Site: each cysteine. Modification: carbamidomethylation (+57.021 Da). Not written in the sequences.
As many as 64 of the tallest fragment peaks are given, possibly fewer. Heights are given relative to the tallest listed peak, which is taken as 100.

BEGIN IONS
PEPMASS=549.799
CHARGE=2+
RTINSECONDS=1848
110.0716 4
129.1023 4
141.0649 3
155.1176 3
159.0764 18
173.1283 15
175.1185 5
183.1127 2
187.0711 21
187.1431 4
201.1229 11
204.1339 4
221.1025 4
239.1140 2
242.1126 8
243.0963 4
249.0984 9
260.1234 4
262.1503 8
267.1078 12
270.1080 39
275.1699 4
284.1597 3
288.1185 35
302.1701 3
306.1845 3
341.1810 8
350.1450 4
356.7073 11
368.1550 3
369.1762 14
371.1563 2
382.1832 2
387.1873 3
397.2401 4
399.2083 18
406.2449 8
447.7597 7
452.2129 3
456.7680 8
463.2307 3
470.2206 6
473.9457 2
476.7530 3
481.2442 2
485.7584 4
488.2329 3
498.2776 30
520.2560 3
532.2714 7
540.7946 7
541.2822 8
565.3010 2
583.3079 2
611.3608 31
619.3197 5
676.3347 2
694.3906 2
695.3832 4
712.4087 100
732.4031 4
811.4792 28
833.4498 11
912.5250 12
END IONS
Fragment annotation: y1 +R (175.12); y2 +S (262.15); y3 +H (399.21); y4 +V (498.28); y5 +I (611.36); y5++ (306.18); y6 +T (712.41); y6++ (356.71); y7 +V (811.48); y7++ (406.24); y8 +T (912.53); y8++ (456.77); b2 +DA (187.07); b3 +T (288.12); b4 +V (387.19); b5 +T (488.23); y3-NH3 (382.18); y6-NH3 (695.38); y7-H2O++ (397.24); y8-H2O++ (447.76); b3-H2O (270.11); b4-H2O (369.18); b5-H2O (470.22); b6-H2O (583.31); a2 (159.08); a3 (260.12); precursor-H2O++ (540.79); precursor-NH3++ (541.28); int(TV-CO) (173.13); int(TV-H2O) (183.11); int(TV) (201.12); int(TVT-H2O) (284.16); int(TVT) (302.17); Imm-H (110.07)
Top candidate: DATVTIVHSR [99%]
Modified residues: none; Matched intensity: 79%; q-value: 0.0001; Protein: Uncharacterized protein (AXG93_673s1540, A0A176WIM3); Location: 189-198; Taxon: Marchantia polymorpha
Probable co-eluting peptide: EHTLVNMAGK (2+), giving y2 (204.13); b2 (267.11); y3 (275.17); b3 (368.16); y5 (520.26); y6 (619.32); y7 (732.40); y8 (833.45)

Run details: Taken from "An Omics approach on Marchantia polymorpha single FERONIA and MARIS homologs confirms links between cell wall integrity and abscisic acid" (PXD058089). The sample was sourced from Marchantia polymorpha. The sample: run type: fraction series; material: thallus with rhizoids; pooled conditions: Tak-1, Tak-2, Mpfer-1, Mpmri-1; extract: strong cation exchange fractionation; fraction: SCX fraction 7. Protein cleavage by trypsin. Acquisition details: instrument Q Exactive Plus, fragmentation HCD.